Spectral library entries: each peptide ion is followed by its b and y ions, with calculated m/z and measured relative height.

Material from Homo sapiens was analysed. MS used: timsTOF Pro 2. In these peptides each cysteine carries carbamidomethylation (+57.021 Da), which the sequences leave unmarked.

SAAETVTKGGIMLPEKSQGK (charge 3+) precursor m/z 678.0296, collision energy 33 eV
359.156 59 b(4)+
387.211 75 y(7)++
419.225 60 y(4)+
508.275 64 b(11)++
547.320 37 y(5)+
559.272 50 b(6)+
565.816 74 y(10)++
573.795 73 b(12)++
622.837 18 y(12)++
660.320 77 b(7)+
676.362 32 y(6)+
678.863 100 b(14)++
686.884 55 y(13)++
737.408 89 y(14)++
773.415 60 y(7)+
786.943 85 y(15)++
837.466 55 y(16)++
886.499 44 y(8)+
901.988 79 y(17)++
902.458 94 b(10)+
937.506 74 y(18)++
1015.542 59 b(11)+
1017.540 24 y(9)+
1130.624 11 y(10)+
1146.582 48 b(12)+
1187.645 23 y(11)+
1244.667 24 y(12)+
1259.666 25 b(13)+

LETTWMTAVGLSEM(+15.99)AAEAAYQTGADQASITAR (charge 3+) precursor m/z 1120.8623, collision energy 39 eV
347.204 76 y(3)+
691.339 100 y(13)++
762.349 57 b(6)+
861.442 40 y(8)+
934.434 50 b(8)+
1033.502 47 b(9)+
1090.524 69 b(10)+
1218.607 18 y(12)+
1290.640 62 b(12)+
1452.708 68 y(14)+

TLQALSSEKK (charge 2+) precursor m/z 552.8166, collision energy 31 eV
275.208 5 y(2)+
343.198 53 b(3)+
404.250 16 y(3)+
414.235 37 b(4)+
491.282 35 y(4)+
578.314 84 y(5)+
614.351 5 b(6)+
691.398 34 y(6)+
701.383 26 b(7)+
762.436 100 y(7)+
830.425 25 b(8)+
890.494 47 y(8)+
1003.578 12 y(9)+

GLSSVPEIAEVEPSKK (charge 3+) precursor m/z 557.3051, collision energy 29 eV
258.145 10 b(3)+
344.205 11 y(6)++
362.240 6 y(3)+
444.245 9 b(5)+
459.293 9 y(4)+
588.335 10 y(5)+
613.835 100 y(11)++
663.369 26 y(12)++
670.341 7 b(7)+
687.404 14 y(6)+
706.885 10 y(13)++
750.401 21 y(14)++
816.446 12 y(7)+
887.483 21 y(8)+
1000.567 6 y(9)+
1082.573 4 b(11)+
1129.610 5 y(10)+
1226.663 5 y(11)+

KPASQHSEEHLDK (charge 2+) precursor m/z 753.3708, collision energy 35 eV
512.283 9 y(4)+
641.325 100 y(5)+
736.374 56 b(7)+
770.368 67 y(6)+
857.400 21 y(7)+
865.416 30 b(8)+
994.459 33 y(8)+

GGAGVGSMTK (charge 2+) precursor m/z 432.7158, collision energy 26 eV
243.109 5 b(4)+
248.160 10 y(2)+
342.177 3 b(5)+
379.201 7 y(3)+
399.199 2 b(6)+
466.233 9 y(4)+
486.231 2 b(7)+
523.254 88 y(5)+
617.271 1 b(8)+
622.323 33 y(6)+
679.344 100 y(7)+
718.319 2 b(9)+
750.381 21 y(8)+
807.403 2 y(9)+

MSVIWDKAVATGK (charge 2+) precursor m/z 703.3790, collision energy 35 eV
305.182 53 y(3)+
318.148 93 b(3)+
376.219 71 y(4)+
431.232 34 b(4)+
475.287 58 y(5)+
546.325 51 y(6)+
617.312 38 b(5)+
674.420 41 y(7)+
732.339 37 b(6)+
789.446 87 y(8)+
860.433 38 b(7)+
931.471 26 b(8)+
975.526 100 y(9)+
1030.539 38 b(9)+
1088.610 46 y(10)+
1101.576 37 b(10)+
1187.678 33 y(11)+
1202.624 15 b(11)+
1259.645 15 b(12)+
1274.710 8 y(12)+

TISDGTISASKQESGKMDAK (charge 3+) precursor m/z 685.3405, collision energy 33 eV
302.171 17 b(3)+
464.217 14 y(4)+
640.319 15 y(12)++
649.334 5 y(6)+
683.835 16 y(13)++
688.351 3 b(7)+
736.366 11 y(7)+
740.377 17 y(14)++
819.412 16 y(16)++
865.408 12 y(8)+
876.925 19 y(17)++
918.936 7 b(18)++
920.441 100 y(18)++
954.454 9 b(19)++
976.983 27 y(19)++
993.467 11 y(9)+
1208.594 11 y(11)+
1279.631 16 y(12)+

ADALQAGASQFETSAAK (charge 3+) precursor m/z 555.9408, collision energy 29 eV
258.108 17 b(3)+
289.187 24 y(3)+
371.193 25 b(4)+
376.219 25 y(4)+
477.267 31 y(5)+
499.251 14 b(5)+
570.288 26 b(6)+
584.286 20 y(12)++
606.309 41 y(6)+
627.310 18 b(7)+
648.315 31 y(13)++
698.347 24 b(8)+
753.378 100 y(7)+
785.379 15 b(9)+
881.436 4 y(8)+
968.468 28 y(9)+
1060.506 20 b(11)+
1096.527 11 y(11)+
1167.564 10 y(12)+

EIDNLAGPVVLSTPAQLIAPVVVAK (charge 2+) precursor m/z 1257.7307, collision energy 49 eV
416.287 47 y(4)+
515.355 18 y(5)+
585.288 47 b(5)+
612.408 100 y(6)+
656.325 41 b(6)+
683.445 28 y(7)+
713.346 39 b(7)+
796.529 23 y(8)+
909.468 35 b(9)+
909.613 32 y(9)+
1008.536 8 b(10)+
1121.620 51 b(11)+
1205.762 35 y(12)+
1208.652 43 b(12)+
1306.809 30 y(13)+
1309.700 28 b(13)+
1393.841 34 y(14)+
1506.925 18 y(15)+

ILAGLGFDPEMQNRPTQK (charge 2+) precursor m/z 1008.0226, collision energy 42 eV
355.234 100 b(4)+
787.435 84 b(8)+
871.474 47 y(7)+
1228.610 84 y(10)+
1343.637 38 y(11)+
1542.773 71 b(14)+

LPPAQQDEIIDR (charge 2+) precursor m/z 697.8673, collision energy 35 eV
403.230 100 y(3)+
507.293 34 b(5)+
645.357 21 y(5)+
760.384 83 y(6)+
888.442 58 y(7)+
1087.538 58 y(9)+
1184.591 83 y(10)+

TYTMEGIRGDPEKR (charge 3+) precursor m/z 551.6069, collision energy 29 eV
265.118 24 b(2)+
303.214 15 y(2)+
366.166 9 b(3)+
514.286 16 y(9)++
529.309 16 y(4)+
578.807 14 y(10)++
644.327 24 y(11)++
644.336 9 y(5)+
694.851 100 y(12)++
701.358 8 y(6)+
776.383 12 y(13)++

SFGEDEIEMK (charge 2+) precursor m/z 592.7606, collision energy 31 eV
235.108 14 b(2)+
278.153 14 y(2)+
292.129 14 b(3)+
407.196 24 y(3)+
421.172 17 b(4)+
520.280 11 y(4)+
536.199 14 b(5)+
649.323 12 y(5)+
764.349 42 y(6)+
778.325 6 b(7)+
893.392 11 y(7)+
907.368 5 b(8)+
950.414 100 y(8)+
1097.482 12 y(9)+